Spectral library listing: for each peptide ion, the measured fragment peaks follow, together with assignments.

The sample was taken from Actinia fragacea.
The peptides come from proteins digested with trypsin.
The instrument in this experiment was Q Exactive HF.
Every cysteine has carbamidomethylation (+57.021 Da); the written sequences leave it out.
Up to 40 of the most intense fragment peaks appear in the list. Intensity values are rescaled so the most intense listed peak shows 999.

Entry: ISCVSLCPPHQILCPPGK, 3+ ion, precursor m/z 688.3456
101.071 153 immonium Q
105.066 112
110.071 168 immonium H
120.081 157
129.102 153 y1-H2O
133.043 662 immonium C(cam)
136.075 197
147.112 146 y1
173.128 606 a2
201.123 338 b2
218.149 96
232.110 427 internal CV-CO
248.069 216 internal SC
252.133 135 internal PPG
256.128 102
260.105 130 internal CV
270.143 367
301.186 169 y3
343.142 359 b3-H2O
347.137 130 internal SCV
361.151 150 b3
398.238 856 y4
525.280 157 y9++
558.268 188 y5
579.298 120
622.331 999 y11++
702.349 265 y12++
802.404 542 y14++
846.423 203
851.937 121 y15++
909.462 119
912.490 127 y8
919.483 137
1046.538 93
1047.549 201
1048.551 211
1072.523 101
1146.602 136 y10
1206.567 99
1243.658 562 y11
Probability correct: 0.99

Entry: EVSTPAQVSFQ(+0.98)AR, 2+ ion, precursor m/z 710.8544
101.071 62 immonium Q
102.055 71 a1
120.081 54 immonium F
129.102 120
136.075 62
141.102 45 internal PA-CO
143.081 84
147.113 68
161.092 53 internal ST-CO
169.097 64 internal PA
171.076 130 internal ST-H2O
175.119 86 y1
183.112 142
186.123 50
189.086 43 internal ST
201.123 479 a2
211.056 68
211.107 108 b2-H2O
215.139 70
229.118 185 b2
243.133 66
244.092 47
246.155 147 y2
280.128 85
297.155 149 internal PAQ
298.139 151 b3-H2O
363.165 76
381.175 86
385.231 44
399.186 59 b4-H2O
502.760 164 y9++
522.265 44 y4
609.297 209 y5
708.365 181 y6
769.454 105
836.422 181 y7
907.465 115 y8
1004.513 999 y9
1105.557 62 y10
1192.593 241 y11
Probability correct: 0.98

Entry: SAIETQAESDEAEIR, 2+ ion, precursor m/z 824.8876
101.071 84 immonium Q
106.202 79
129.102 133
131.082 96 a2
147.112 87
159.076 176 b2
175.118 111 y1
179.048 194
215.139 81 internal IE-CO
227.138 103
230.113 105 internal TQ
243.133 139 internal IE
270.108 121 internal AES-H2O
272.159 298 b3
280.094 97
288.118 82 internal AES
288.201 221 y2
376.180 173
401.201 170 b4
417.246 98 y3
484.236 91 b5-H2O
488.282 131 y4
489.263 195
617.320 249 y5
656.357 92
732.346 156 y6
816.359 86 parent-NH3++
819.384 350 y7
894.716 81
948.421 667 y8
1019.459 999 y9
1057.489 87
1129.510 133 y10-H2O
1130.488 144 y10-NH3
1147.511 412 y10
1171.542 95
1248.567 658 y11
1342.560 97
1377.611 332 y12
1466.401 101
Probability correct: 0.99

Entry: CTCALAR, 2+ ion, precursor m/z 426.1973
100.076 35
116.017 52
125.071 60
133.043 448 a1
143.081 80
143.118 74
153.066 52
158.092 45 y1-NH3
161.037 62
171.076 176
172.042 42
175.119 215 y1
189.069 252
199.053 41
216.080 59
217.064 77
229.129 54 y2-NH3
232.074 72 internal CA
234.090 333 a2
244.074 78 b2-H2O
244.128 30
244.165 40
246.155 191 y2
262.085 151 b2
295.656 37 y5++
342.213 38 y3-NH3
345.158 81 internal CAL
359.239 252 y3
371.686 52
404.104 52 b3-H2O
408.185 33
417.190 71 parent-H2O++
430.276 494 y4
573.279 65 y5-NH3
590.306 999 y5
647.328 35
673.340 37 y6-H2O
681.300 48
691.353 343 y6
701.338 39
Probability correct: 0.99